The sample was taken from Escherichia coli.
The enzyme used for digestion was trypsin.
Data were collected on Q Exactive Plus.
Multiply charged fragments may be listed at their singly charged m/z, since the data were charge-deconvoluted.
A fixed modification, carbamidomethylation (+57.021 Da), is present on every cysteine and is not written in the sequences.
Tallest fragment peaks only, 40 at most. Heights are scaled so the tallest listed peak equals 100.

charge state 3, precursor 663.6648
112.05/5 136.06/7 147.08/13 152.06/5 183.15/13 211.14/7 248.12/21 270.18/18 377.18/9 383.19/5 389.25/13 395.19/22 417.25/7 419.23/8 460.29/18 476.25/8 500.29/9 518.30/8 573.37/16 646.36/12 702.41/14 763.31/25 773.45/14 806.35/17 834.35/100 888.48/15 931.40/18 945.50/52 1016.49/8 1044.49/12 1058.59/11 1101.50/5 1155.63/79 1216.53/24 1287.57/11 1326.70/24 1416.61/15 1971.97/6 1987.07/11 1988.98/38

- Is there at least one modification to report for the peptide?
  None.

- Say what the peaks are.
  internal PL-CO 183.15 | internal PL 211.14 | internal PLGD 383.19 | y3 389.25 | y4 460.29 | y5 573.37 | y6 702.41 | b8 763.31 | y7 773.45 | a9 806.35 | b9 834.35 | y8 888.48 | b10 931.40 | y9 945.50 | a11 1016.49 | b11 1044.49 | y10 1058.59 | b12 1101.50 | y11 1155.63 | b13 1216.53 | b14 1287.57 | b15 1416.61 | parent 1988.98

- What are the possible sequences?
  AGTHDSHGAPLGDAEIALTR [99%]

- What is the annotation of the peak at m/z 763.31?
  Peak at m/z 763.31, assigned b8: the first 8 residues (AGTHDSHG), charge 1+.